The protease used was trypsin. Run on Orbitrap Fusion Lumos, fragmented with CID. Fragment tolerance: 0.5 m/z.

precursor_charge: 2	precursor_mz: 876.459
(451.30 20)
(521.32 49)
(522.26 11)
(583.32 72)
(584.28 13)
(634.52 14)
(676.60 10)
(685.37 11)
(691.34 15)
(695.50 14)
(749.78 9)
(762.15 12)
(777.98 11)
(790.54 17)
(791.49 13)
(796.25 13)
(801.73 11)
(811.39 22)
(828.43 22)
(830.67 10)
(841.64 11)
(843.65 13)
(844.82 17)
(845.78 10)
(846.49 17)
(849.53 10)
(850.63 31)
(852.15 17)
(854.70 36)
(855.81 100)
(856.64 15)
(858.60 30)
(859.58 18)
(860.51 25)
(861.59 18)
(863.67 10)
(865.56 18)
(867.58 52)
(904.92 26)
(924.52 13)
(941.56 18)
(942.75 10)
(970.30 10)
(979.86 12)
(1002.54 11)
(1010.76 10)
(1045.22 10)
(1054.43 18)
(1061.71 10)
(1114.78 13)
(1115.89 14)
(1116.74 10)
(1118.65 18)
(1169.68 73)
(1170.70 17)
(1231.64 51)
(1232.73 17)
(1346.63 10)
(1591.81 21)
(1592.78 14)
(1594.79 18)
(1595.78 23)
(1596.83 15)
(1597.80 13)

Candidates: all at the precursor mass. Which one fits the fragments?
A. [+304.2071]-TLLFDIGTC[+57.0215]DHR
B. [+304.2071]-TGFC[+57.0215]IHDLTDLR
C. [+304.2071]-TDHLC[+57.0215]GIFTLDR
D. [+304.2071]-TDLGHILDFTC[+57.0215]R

Which one? D, [+304.2071]-TDLGHILDFTC[+57.0215]R. b and y ions matched to peaks: 2 for A, 1 for B, 3 for C and 14 for D.

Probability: 99%
Assignments: b8 (1169.68); y4 (583.32); parent-H2O++ (867.58); y10 (1231.64); b2 (521.32); y6 (811.39); b5 (828.43); b6 (941.56); y9 (1118.65); b8 iso1 (1170.70); y10 iso1 (1232.73); b4 (691.34); b3 (634.52); y4 iso1 (584.28); y7 (924.52); b2 iso1 (522.26); b6 iso1 (942.75); y11 (1346.63)